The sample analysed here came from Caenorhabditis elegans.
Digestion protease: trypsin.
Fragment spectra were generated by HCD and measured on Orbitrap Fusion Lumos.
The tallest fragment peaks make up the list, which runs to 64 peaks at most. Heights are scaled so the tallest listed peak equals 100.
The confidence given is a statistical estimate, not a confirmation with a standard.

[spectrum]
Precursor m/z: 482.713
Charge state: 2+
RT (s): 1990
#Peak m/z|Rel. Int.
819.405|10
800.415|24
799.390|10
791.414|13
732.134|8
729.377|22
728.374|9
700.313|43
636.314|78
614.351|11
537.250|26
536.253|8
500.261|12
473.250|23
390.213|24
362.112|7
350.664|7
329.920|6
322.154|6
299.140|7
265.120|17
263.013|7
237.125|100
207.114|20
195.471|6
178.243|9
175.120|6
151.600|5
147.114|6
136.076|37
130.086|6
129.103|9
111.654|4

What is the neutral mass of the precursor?
963.411 Da, the result of (m/z minus 1.00728) times 2.

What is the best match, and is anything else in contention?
{"TYYM[Oxidation]SAGR": "high, 99%"}

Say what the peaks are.
175.120 -> y1 | 390.213 -> y4 | 537.250 -> y5 | 700.313 -> y6 | 350.664 -> y6(2+) | 265.120 -> b2 | 473.250 -> y5-CH4SO | 636.314 -> y6-CH4SO | 237.125 -> a2 | 136.076 -> Y immonium

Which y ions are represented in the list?
y1, y4, y5 and y6.

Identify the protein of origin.
Pyruvate dehydrogenase E1 component subunit beta, mitochondrial (pdhb-1, O44451), residues 122 to 129.

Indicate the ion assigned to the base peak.
That's a2 at m/z 237.125, in other words the first 2 residues (TY), charge 1+, minus CO.